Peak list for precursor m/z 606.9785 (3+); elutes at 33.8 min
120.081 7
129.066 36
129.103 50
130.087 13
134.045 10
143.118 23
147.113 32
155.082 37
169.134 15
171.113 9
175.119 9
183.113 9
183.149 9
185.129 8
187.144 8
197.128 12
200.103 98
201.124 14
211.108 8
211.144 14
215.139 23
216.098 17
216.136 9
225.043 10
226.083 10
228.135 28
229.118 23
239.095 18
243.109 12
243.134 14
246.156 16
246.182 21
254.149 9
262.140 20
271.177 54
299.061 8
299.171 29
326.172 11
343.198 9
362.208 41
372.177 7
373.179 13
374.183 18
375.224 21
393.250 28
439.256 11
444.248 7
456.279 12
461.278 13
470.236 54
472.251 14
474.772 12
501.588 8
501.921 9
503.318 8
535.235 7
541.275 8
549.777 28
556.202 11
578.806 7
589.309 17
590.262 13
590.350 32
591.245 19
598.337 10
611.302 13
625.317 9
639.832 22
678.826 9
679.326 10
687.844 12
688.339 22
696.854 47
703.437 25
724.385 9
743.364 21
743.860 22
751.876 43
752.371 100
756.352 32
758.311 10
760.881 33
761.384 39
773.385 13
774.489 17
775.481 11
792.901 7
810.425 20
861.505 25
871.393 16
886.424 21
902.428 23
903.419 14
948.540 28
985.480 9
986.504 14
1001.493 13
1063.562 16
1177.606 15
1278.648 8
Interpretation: AGAVQNTNDSSALSKRSL (good, 90%)
Modified residues: none; Chemical formula: C73H127N25O29; Calculated mass: 1817.9232 Da; Mass error: -5.2 ppm; Bond coverage: 13 of 17; From protein: tRNA wybutosine-synthesizing protein 4 (LCMT2, O60294); Position in protein: 10-27
What each peak is:
b2: 129.066
b3: 200.103
y2-H2O: 201.124
int(GAV): 228.135
a4: 271.177
b4: 299.171
y9++: 474.772
y4: 503.318
b6: 541.275
y11++: 589.309
y5: 590.350
y12++: 639.832
y13-H2O++: 687.844
y13-NH3++: 688.339
y13++: 696.854
y6: 703.437
y14-H2O++: 751.876
y14-NH3++: 752.371
b8: 756.352
y14++: 760.881
y14++ M+1: 761.384
y7: 774.489
y15++: 810.425
y8: 861.505
b9: 871.393
y9: 948.540
y10: 1063.562
y11: 1177.606
y12: 1278.648

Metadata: The origin of the sample is Homo sapiens. Fragmented by HCD.